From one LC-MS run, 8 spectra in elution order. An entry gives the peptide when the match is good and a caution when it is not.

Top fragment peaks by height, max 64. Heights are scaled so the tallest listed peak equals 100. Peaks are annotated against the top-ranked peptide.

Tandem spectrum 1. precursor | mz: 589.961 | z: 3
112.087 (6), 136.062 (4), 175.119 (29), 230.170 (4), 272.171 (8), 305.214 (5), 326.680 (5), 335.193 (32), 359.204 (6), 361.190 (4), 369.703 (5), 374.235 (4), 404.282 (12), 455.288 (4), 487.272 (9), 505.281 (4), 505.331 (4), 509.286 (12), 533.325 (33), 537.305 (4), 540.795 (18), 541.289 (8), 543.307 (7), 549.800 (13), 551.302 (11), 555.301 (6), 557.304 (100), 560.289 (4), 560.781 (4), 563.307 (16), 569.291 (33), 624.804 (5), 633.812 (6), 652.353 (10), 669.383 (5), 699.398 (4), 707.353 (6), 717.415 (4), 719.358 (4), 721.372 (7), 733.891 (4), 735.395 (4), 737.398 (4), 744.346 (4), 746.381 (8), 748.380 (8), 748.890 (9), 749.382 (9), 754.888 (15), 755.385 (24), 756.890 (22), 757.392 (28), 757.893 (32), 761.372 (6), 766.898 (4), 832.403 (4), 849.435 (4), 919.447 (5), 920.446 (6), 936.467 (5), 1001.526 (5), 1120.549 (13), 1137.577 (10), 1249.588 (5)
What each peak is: 175.119 is y(1) +R, 272.171 is y(2) +P, 359.204 is y(3) +S, 669.383 is y(6) +PGR, 335.193 is y(6)^2, 404.282 is b(1) +[+304.2071]-V, 533.325 is b(2) +E, 717.415 is b(4) +PS, 555.301 is y(5)-NH3, 652.353 is y(6)-NH3, 326.680 is y(6)-NH3^2, 369.703 is y(7)-H3PO4^2, 1137.577 is y(11)-H3PO4, 569.291 is y(11)-H3PO4^2, 633.812 is y(12)-H3PO4^2, 699.398 is b(4)-H2O, 1001.526 is b(7)-H3PO4, 505.331 is a(2), 557.304 is precursor-H3PO4^3, 112.087 is immonium R-NH3, 305.214 is intact tag
Candidate: [+304.2071]-VEPSSQS[+79.9663]PGRSPR
Posterior probability: 98%
Other candidates: none

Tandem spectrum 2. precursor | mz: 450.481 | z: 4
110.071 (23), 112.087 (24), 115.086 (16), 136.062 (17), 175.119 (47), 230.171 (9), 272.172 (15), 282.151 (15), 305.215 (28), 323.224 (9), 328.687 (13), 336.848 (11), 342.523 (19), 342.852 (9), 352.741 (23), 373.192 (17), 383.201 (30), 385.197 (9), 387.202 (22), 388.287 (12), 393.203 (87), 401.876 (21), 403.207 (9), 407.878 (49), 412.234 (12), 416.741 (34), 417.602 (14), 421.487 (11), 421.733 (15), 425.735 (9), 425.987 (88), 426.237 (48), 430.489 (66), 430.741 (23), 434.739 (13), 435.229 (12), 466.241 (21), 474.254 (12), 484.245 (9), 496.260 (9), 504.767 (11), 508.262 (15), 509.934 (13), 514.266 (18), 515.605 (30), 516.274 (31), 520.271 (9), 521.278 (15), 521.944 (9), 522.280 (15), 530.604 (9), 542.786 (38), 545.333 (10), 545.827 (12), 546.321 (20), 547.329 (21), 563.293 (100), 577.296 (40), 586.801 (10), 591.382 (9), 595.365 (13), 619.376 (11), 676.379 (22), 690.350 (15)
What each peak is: 175.119 is y(1) +R, 466.241 is y(3) +YQ, 563.293 is y(4) +P, 282.151 is y(4)^2, 676.379 is y(5) +L, 416.741 is y(6)^2 +R, 474.254 is y(7)^2 +D, 542.786 is y(8)^2 +H, 577.296 is y(9)-H2O^2, 435.229 is b(5)-H3PO4^2, 425.987 is precursor-H3PO4^4, 522.280 is int HDRL, 110.071 is immonium H, 112.087 is immonium R-NH3, 305.215 is intact tag, 426.237 is precursor-H3PO4^4 iso1
Candidate: [+304.2071]-S[+79.9663]RSHDRLPYQR
Posterior probability: 60%
Other candidates: [+304.2071]-SRS[+79.9663]HDRLPYQR, probability 40%

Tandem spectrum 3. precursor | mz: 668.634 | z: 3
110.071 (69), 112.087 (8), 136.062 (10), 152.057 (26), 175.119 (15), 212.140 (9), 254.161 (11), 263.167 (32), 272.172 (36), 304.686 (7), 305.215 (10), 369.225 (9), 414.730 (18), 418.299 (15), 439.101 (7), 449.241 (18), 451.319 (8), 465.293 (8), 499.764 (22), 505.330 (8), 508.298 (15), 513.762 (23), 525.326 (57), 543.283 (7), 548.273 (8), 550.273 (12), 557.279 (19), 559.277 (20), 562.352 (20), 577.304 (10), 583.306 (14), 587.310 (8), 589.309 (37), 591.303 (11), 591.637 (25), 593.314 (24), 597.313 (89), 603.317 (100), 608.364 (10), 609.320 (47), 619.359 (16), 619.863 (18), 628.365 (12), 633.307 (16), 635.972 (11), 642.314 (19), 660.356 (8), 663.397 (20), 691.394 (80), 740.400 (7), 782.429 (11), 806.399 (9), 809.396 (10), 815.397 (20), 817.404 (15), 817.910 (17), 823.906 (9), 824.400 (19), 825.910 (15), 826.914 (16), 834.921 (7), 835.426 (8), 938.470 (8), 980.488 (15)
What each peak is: 175.119 is y(1) +R, 272.172 is y(2) +P, 525.326 is y(4) +PR, 263.167 is y(4)^2, 418.299 is b(1) +[+304.2071]-L, 505.330 is b(2) +S, 562.352 is b(3) +G, 691.394 is b(4) +E, 414.730 is b(5)^2 +H, 254.161 is y(2)-H2O, 508.298 is y(4)-NH3, 608.364 is y(5)-H3PO4, 304.686 is y(5)-H3PO4^2, 782.429 is y(7)-H3PO4, 449.241 is b(6)-H3PO4^2, 513.762 is b(7)-H3PO4^2, 557.279 is b(8)-H3PO4^2, 663.397 is a(4), 635.972 is precursor-H3PO4^3, 110.071 is immonium H, 112.087 is immonium R-NH3, 305.215 is intact tag
Candidate: [+304.2071]-LSGEHS[+79.9663]ESST[+79.9663]PRPR
Posterior probability: 95%
Other candidates: none

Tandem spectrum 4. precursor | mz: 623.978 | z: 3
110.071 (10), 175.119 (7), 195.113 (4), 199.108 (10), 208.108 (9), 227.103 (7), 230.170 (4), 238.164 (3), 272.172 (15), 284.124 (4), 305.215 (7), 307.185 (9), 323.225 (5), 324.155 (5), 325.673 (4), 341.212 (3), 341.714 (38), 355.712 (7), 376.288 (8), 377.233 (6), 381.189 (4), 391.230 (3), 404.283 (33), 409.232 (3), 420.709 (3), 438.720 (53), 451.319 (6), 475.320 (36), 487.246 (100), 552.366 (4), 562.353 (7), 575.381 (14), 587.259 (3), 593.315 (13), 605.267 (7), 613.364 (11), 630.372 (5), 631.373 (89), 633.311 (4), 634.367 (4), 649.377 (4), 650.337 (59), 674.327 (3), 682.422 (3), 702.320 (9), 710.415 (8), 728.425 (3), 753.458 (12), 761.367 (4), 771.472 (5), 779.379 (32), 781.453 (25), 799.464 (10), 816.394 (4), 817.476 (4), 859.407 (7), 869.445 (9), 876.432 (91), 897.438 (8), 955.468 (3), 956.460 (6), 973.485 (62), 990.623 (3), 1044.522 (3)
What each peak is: 175.119 is y(1) +R, 272.172 is y(2) +P, 409.232 is y(3) +H, 593.315 is y(5) +PS, 650.337 is y(6) +G, 325.673 is y(6)^2, 779.379 is y(7) +E, 876.432 is y(8) +P, 438.720 is y(8)^2, 973.485 is y(9) +P, 487.246 is y(9)^2, 1044.522 is y(10) +A, 404.283 is b(1) +[+304.2071]-V, 475.320 is b(2) +A, 562.353 is b(3) +S, 897.438 is b(6) +S[+79.9663]PA, 633.311 is y(6)-NH3, 761.367 is y(7)-H2O, 381.189 is y(7)-H2O^2, 859.407 is y(8)-NH3, 955.468 is y(9)-H2O, 956.460 is y(9)-NH3, 631.373 is b(4)-H3PO4, 728.425 is b(5)-H3PO4, 799.464 is b(6)-H3PO4, 376.288 is a(1), 869.445 is a(6), 195.113 is int PP, 199.108 is int PE-CO, 227.103 is int PE, 284.124 is int PEG, 324.155 is int PPE, 605.267 is int PEGPSH, 110.071 is immonium H, 305.215 is intact tag
Candidate: [+304.2071]-VASS[+79.9663]PAPPEGPSHPR
Posterior probability: 99%
Other candidates: none

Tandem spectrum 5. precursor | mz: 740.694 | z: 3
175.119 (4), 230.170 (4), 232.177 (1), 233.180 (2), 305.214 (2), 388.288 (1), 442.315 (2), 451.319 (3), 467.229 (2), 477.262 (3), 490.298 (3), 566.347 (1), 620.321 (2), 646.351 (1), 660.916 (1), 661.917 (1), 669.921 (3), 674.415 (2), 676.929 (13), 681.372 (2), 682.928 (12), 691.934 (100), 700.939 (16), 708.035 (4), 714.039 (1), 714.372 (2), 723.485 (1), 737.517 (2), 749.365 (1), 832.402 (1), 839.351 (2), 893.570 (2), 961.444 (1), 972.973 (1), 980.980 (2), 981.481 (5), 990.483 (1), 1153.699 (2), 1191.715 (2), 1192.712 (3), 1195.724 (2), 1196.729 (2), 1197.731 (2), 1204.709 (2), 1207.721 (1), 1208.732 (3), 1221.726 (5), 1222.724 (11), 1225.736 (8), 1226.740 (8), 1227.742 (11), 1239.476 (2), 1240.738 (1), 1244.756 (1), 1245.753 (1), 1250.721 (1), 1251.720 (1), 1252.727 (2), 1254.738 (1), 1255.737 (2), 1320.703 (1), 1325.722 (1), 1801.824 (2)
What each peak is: 451.319 is y(1) +K[+304.2071], 442.315 is y(2)^2 +K[+304.2071], 477.262 is b(2) +[+304.2071]-GD, 839.351 is b(5) +SC[+57.0215]D, 1196.729 is y(5)-H3PO4, 1239.476 is b(9)-H3PO4, 708.035 is precursor-H3PO4^3, 305.214 is intact tag
Candidate: [+304.2071]-GDSC[+57.0215]DSS[+79.9663]EDK[+304.2071]K[+304.2071]
Posterior probability: 45%
Other candidates: [+304.2071]-GDSC[+57.0215]DS[+79.9663]SEDK[+304.2071]K[+304.2071], probability 40%

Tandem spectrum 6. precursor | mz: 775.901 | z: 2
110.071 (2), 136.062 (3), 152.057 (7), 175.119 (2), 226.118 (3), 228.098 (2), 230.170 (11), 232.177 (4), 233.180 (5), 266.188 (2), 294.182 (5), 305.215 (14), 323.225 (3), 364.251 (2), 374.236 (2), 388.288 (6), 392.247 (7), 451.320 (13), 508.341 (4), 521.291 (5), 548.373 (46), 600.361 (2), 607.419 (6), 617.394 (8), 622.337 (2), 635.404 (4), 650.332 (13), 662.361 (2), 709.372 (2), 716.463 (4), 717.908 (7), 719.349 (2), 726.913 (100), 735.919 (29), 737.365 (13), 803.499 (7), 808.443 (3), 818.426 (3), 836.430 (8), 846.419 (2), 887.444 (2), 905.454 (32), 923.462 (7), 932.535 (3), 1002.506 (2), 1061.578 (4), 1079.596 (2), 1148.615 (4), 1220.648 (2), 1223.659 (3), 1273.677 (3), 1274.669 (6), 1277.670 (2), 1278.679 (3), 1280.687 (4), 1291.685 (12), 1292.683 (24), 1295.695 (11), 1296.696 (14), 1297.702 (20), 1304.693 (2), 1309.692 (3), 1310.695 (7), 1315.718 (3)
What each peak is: 451.320 is y(1) +K[+304.2071], 548.373 is y(2) +P, 392.247 is b(1) +[+304.2071]-S, 521.291 is b(2) +E, 650.332 is b(3) +E, 737.365 is b(4) +S, 836.430 is b(5) +V, 617.394 is y(3)-H3PO4, 716.463 is y(4)-H3PO4, 803.499 is y(5)-H3PO4, 932.535 is y(6)-H3PO4, 1061.578 is y(7)-H3PO4, 719.349 is b(4)-H2O, 818.426 is b(5)-H2O, 905.454 is b(6)-H3PO4, 1002.506 is b(7)-H3PO4, 364.251 is a(1), 622.337 is a(3), 709.372 is a(4), 808.443 is a(5), 726.913 is precursor-H3PO4^2, 305.215 is intact tag
Candidate: [+304.2071]-SEESVS[+79.9663]PK[+304.2071]
Posterior probability: 99%
Other candidates: none

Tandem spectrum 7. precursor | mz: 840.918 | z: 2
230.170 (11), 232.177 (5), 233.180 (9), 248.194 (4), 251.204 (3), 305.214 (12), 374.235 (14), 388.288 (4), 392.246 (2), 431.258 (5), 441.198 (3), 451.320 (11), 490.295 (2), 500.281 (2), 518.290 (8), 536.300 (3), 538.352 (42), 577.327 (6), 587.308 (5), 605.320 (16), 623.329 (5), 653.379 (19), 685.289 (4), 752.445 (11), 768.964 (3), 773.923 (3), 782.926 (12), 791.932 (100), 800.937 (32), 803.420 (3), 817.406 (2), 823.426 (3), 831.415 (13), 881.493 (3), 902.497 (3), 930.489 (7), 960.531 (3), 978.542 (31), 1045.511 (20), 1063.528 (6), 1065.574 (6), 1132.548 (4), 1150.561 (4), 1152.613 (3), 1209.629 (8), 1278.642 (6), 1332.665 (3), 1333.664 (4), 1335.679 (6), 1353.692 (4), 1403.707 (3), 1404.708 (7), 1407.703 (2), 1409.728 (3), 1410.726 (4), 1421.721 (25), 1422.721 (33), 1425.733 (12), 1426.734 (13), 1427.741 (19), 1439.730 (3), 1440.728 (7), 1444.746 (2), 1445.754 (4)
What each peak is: 451.320 is y(1) +K[+304.2071], 538.352 is y(2) +S, 653.379 is y(3) +D, 752.445 is y(4) +V, 881.493 is y(5) +E, 978.542 is y(6) +P, 1065.574 is y(7) +S, 1152.613 is y(8) +S, 1209.629 is y(9) +G, 605.320 is y(9)^2, 960.531 is y(6)-H2O, 431.258 is b(2)-H3PO4, 518.290 is b(3)-H3PO4, 685.289 is b(4)-H2O, 831.415 is b(6)-H3PO4, 930.489 is b(7)-H3PO4, 1045.511 is b(8)-H3PO4, 1132.548 is b(9)-H3PO4, 791.932 is precursor-H3PO4^2, 441.198 is int PEVD, 305.214 is intact tag
Candidate: [+304.2071]-S[+79.9663]GSSPEVDSK[+304.2071]
Posterior probability: 60%
Other candidates: [+304.2071]-SGSS[+79.9663]PEVDSK[+304.2071], probability 25%; [+304.2071]-SGS[+79.9663]SPEVDSK[+304.2071], probability 15%

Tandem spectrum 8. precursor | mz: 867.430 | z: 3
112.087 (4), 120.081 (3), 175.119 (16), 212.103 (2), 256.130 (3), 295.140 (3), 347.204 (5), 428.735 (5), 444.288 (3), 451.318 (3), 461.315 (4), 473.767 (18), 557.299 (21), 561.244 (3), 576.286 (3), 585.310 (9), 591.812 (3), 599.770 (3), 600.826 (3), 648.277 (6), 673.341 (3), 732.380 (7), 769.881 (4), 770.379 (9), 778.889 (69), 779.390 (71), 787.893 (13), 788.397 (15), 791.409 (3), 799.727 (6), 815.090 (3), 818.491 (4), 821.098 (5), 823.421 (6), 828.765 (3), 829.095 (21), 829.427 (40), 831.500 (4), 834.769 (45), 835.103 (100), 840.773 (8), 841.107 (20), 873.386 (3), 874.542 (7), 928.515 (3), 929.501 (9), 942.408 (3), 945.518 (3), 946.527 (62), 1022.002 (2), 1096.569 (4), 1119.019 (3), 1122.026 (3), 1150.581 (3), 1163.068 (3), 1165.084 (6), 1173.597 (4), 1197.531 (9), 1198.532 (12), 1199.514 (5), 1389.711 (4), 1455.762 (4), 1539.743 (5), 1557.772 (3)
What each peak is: 175.119 is y(1) +R, 585.310 is y(5), 732.380 is y(6) +F, 557.299 is y(9)^2 +PQR, 461.315 is b(1) +[+304.2071]-R, 831.500 is b(4) +LQE, 946.527 is b(5) +D, 473.767 is b(5)^2, 1096.569 is y(9)-NH3, 591.812 is y(10)-H3PO4^2, 673.341 is y(11)-H3PO4^2, 778.889 is y(13)-H3PO4^2, 928.515 is b(5)-H2O, 929.501 is b(5)-NH3, 1389.711 is b(9)-H3PO4, 834.769 is precursor-H3PO4^3, 112.087 is immonium R-NH3, 120.081 is immonium F, 779.390 is y(13)-H3PO4^2 iso1, 835.103 is precursor-H3PO4^3 iso1
Candidate: [+304.2071]-RLQEDPNYS[+79.9663]PQRFPNAQR
Posterior probability: 99%
Other candidates: none

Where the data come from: Sample from Homo sapiens. Sample details: strain: HEC-50B; material: cells; time: 12 days culture; extract: phosphopeptides (Fe-NTA enrichment); mixed conditions: wild type and MAPK14 knockout, 2D monolayer and 3D spheroid; fraction: 1. Proteolysis: trypsin. These are HCD spectra acquired on Orbitrap Exploris 480.